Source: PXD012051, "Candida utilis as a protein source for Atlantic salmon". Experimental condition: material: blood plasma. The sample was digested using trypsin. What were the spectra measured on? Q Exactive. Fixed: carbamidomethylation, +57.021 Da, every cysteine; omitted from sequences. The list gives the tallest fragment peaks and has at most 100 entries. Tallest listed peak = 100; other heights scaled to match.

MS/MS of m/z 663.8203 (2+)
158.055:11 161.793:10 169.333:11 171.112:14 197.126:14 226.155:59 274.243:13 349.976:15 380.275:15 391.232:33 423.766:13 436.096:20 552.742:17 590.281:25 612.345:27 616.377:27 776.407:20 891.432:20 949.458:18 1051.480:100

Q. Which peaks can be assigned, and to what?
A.
mz,ion
226.16,PK internal
391.23,y3+
590.28,y9++
616.38,y5+
776.41,y6+
891.43,y7+

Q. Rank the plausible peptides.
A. FKCDCPKPFK - secure